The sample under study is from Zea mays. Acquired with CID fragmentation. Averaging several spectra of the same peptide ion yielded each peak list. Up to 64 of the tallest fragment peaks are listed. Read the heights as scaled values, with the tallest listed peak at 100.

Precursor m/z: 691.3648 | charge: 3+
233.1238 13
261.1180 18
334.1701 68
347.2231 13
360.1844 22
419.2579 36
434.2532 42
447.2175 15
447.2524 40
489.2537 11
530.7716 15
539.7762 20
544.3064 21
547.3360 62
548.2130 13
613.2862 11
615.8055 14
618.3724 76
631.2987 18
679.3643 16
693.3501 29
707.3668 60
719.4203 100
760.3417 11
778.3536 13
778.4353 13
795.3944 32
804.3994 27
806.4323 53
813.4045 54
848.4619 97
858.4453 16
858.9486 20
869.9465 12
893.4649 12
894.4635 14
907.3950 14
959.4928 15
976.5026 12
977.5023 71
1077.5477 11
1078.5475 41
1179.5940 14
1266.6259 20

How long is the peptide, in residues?
Peptide length = 19 residues.

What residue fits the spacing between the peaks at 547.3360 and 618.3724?
A difference of 71.0364 is observed; it matches alanine (A), residue mass 71.0371.

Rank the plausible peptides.
LGYLPYVSTTEETAISSLK - very strong, 99%

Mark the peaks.
347.2231: y3, 434.2532: y4, 547.3360: y5, 618.3724: y6, 719.4203: y7, 848.4619: y8, 977.5023: y9, 489.2537: y9^2+, 1078.5475: y10, 539.7762: y10^2+, 1179.5940: y11, 1266.6259: y12, 813.4045: y15^2+, 869.9465: y16^2+, 334.1701: b3, 447.2524: b4, 544.3064: b5, 707.3668: b6, 806.4323: b7, 893.4649: b8, 959.4928: y9-H2O, 530.7716: y10-H2O^2+, 804.3994: y15-H2O^2+, 976.5026: b9-H2O, 1077.5477: b10-H2O, 419.2579: a4, 679.3643: a6, 778.4353: a7, 233.1238: PY-CO internal, 261.1180: PY internal, 360.1844: PYV internal, 447.2175: PYVS internal

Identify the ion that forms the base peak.
The ion observed at m/z 719.4203 is y7. It represents the last 7 residues (TAISSLK), charge 1+.